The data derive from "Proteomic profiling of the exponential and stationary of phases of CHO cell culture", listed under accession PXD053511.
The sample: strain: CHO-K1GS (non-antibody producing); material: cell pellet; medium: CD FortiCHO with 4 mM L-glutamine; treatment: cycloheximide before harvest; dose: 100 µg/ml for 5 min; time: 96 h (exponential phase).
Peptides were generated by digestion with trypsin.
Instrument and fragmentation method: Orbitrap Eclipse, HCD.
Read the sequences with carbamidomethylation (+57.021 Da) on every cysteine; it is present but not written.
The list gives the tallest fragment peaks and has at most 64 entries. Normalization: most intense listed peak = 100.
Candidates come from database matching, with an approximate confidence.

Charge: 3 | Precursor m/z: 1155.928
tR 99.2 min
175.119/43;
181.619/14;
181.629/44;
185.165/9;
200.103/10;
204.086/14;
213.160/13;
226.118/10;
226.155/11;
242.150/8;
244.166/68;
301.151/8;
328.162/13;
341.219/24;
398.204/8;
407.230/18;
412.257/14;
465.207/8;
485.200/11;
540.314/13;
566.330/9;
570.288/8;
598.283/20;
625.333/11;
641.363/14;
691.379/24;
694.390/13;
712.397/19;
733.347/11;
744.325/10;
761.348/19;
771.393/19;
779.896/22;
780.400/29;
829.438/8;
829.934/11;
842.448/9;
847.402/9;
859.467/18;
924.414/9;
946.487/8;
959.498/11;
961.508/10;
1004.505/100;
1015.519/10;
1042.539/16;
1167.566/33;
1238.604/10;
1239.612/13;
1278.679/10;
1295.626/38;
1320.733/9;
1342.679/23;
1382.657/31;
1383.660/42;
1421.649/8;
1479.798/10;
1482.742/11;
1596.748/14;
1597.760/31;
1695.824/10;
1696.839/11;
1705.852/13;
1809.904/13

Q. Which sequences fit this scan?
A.
#1 VIQAQTAFSSGPATQAVLVDVSGAYPTDGNLYPK [high, 99%]

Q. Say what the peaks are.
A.
  185.165 a2
  200.103 int QA
  213.160 b2
  226.118 int GPA
  226.155 y2-18
  242.150 int IQ
  244.166 y2
  301.151 int AQT
  328.162 int QAQ
  341.219 b3
  398.204 int PATQ
  407.230 y3
  412.257 b4
  485.200 int PTDGN
  540.314 b5
  598.283 int PTDGNL
  641.363 b6
  691.379 y6
  694.390 b7-18
  712.397 b7
  842.448 b8-17
  859.467 b8
  1004.505 y9
  1015.519 b10-18
  1167.566 y10
  1238.604 y11
  1239.612 y11 M+1
  1295.626 y12
  1382.657 y13
  1383.660 y13 M+1
  1596.748 y15
  1695.824 y16
  1696.839 y16 M+1

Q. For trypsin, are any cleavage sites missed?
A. No missed sites.